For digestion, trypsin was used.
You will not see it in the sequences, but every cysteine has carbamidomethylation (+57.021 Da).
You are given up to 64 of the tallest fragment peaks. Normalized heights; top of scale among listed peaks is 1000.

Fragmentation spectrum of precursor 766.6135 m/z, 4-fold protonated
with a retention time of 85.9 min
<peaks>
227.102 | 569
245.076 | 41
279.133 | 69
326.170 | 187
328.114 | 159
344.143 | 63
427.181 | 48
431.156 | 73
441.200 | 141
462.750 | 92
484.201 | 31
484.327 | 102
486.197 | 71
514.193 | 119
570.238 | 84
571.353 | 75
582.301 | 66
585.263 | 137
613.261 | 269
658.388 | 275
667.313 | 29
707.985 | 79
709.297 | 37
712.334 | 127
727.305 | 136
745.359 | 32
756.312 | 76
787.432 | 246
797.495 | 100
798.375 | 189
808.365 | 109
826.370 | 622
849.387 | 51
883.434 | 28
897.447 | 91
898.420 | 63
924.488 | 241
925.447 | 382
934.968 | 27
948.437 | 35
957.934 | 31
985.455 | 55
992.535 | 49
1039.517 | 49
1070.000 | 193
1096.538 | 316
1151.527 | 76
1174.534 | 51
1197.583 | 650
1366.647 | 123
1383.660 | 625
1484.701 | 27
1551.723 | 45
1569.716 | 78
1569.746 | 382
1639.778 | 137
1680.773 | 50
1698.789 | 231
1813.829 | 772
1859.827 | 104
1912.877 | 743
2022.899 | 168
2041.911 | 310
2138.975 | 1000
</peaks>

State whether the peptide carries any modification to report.
None to report.

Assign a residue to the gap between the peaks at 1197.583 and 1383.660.
gap=186.077; residue=tryptophan (W); residue mass=186.079

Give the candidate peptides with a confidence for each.
VPDDWVGGVPEVDEWWTGDHESSPIVR
Assignment confidence: 90%

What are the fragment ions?
484.327 y4
571.353 y5
658.388 y6
787.432 y7
924.488 y8
462.750 y8++
1039.517 y9
1096.538 y10
1197.583 y11
1383.660 y12
1569.746 y13
1698.789 y14
1813.829 y15
1912.877 y16
2041.911 y17
2138.975 y18
1070.000 y18++
427.181 b4
613.261 b5
712.334 b6
826.370 b8
925.447 b9
1151.527 b11
1680.773 b15
1366.647 y12-NH3
1551.723 y13-H2O
898.420 y15-H2O++
948.437 y16-NH3++
808.365 b8-H2O
585.263 a5
798.375 a8
897.447 a9
227.102 int PE
245.076 int DE
326.170 int VPE
328.114 int PDD
344.143 int EVD
431.156 int DEW
441.200 int PEVD
514.193 int PDDW
570.238 int PEVDE

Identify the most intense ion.
m/z 2138.975 is due to y18, that is, the last 18 residues (PEVDEWWTGDHESSPIVR), charge 1+.

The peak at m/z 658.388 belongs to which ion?
At m/z 658.388 the ion is y6, which denotes the last 6 residues (SSPIVR), charge 1+.